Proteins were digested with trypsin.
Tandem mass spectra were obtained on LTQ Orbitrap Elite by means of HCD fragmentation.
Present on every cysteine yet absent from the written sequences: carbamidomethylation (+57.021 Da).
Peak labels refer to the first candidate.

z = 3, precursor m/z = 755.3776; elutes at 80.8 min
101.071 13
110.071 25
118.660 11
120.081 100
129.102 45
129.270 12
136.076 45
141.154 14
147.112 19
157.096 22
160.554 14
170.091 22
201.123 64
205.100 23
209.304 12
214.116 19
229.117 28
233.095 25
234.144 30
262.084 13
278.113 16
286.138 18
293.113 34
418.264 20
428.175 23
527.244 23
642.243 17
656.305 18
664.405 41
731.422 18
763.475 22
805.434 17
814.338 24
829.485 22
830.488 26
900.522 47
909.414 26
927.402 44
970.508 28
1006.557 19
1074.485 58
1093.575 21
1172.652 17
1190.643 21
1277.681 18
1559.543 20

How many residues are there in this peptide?
21 residues long.

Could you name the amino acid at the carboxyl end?
That is lysine (K).

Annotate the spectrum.
ion	m/z
immonium F	120.081
y4-NH3²⁺	201.123
b10	1074.485
y1-H2O	129.102
b9	927.402
y6	664.405
y2	234.144
b9-H2O	909.414
immonium H	110.071
b8	814.338
int. PSDQ	428.175
int. PSDQV	527.244
y7	763.475
y10	1093.575
y11	1190.643
y4	418.264
y9	1006.557
y1	147.112
b6	642.243
y11-H2O	1172.652
immonium Q	101.071

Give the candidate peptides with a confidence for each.
NMAGMHATLFPSDQVFVALSK (almost certain)

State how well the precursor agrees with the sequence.
Calculated m/z: 755.3783; error: -0.9 ppm.